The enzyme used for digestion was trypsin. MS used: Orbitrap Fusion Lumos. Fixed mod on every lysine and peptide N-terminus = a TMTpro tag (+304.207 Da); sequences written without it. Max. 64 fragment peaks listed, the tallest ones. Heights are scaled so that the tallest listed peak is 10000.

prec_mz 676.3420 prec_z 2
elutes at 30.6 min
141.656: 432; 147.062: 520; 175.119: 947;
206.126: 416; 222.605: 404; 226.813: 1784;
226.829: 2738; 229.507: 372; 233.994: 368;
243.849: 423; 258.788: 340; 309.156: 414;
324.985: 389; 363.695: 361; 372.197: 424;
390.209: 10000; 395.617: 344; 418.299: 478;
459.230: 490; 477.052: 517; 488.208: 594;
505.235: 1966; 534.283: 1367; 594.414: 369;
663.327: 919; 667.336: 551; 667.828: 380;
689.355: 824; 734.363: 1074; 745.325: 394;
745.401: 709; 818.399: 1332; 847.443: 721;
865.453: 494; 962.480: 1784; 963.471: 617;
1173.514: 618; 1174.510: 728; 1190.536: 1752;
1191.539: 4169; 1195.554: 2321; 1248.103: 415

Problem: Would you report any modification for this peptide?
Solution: Yep: deamidation on N6.

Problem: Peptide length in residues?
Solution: A total of 9 residues.

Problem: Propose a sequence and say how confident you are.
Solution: NDEALN[+0.9840]SQR (prob. 0.99)

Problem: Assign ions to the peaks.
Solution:
m/z 390.209: y3
m/z 505.235: y4
m/z 962.480: b6
m/z 534.283: b2
m/z 818.399: y7
m/z 734.363: b4
m/z 175.119: y1
m/z 663.327: b3
m/z 689.355: y6
m/z 847.443: b5
m/z 488.208: y4-17
m/z 667.336: p-18^2
m/z 372.197: y3-18
m/z 667.828: p-17^2

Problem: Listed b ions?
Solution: b2, b3, b4, b5 and b6.

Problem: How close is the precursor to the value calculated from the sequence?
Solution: The calculated value is m/z 676.3423, and the resulting error is -0.4 ppm.

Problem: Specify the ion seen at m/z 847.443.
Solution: The ion b5 accounts for m/z 847.443: the first 5 residues (NDEAL), charge 1+.

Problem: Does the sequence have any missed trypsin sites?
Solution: Missed cleavages: none.